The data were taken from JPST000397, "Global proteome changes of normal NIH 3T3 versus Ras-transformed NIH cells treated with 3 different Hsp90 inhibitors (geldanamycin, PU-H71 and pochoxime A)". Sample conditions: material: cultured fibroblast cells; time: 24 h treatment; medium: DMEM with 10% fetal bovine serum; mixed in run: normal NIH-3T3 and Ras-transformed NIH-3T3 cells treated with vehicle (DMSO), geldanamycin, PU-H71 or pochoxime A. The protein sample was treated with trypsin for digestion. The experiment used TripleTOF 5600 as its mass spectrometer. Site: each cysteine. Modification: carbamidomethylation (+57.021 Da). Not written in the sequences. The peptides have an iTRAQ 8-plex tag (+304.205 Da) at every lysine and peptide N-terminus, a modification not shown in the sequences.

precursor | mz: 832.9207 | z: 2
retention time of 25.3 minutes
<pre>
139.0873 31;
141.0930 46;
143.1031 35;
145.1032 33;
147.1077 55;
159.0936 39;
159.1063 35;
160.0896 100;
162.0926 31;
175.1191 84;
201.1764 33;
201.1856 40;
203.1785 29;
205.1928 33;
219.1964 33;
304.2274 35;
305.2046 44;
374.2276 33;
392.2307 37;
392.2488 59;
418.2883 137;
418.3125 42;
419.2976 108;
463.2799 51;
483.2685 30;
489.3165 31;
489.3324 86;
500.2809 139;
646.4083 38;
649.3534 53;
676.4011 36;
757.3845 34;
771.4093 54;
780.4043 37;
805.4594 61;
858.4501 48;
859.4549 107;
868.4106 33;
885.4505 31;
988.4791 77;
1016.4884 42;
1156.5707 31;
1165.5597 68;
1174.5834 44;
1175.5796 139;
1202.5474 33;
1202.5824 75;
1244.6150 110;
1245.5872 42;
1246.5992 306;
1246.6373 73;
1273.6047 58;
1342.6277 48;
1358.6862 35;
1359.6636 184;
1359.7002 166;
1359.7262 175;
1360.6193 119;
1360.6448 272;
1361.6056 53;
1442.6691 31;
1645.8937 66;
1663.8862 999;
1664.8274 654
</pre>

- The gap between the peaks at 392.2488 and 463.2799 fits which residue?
  The two peaks differ by 71.0311; this matches alanine (A), residue mass 71.0371.

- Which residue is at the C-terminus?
  Arginine (R).

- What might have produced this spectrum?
  SAWMQQEPVER
Est. probability: 99%

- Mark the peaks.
  1664.8274 p; 500.2809 y4; 1244.6150 b8-H2O; 175.1191 y1; 1165.5597 b7; 392.2488 b1; 1273.6047 y10; 649.3534 b3; 463.2799 b2; 1016.4884 y8; 1245.5872 b8-NH3; 159.0936 immonium W; 780.4043 b4; 757.3845 y6; 1202.5474 y9; 868.4106 y7-NH3; 885.4505 y7

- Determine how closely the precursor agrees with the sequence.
  Using the theoretical m/z of 832.9220, one obtains an error of -1.6 ppm.

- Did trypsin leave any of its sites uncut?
  Missed cleavages: none.

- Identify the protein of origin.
  Ribosome biogenesis protein BOP1 (Bop1, P97452), residues 314 to 324.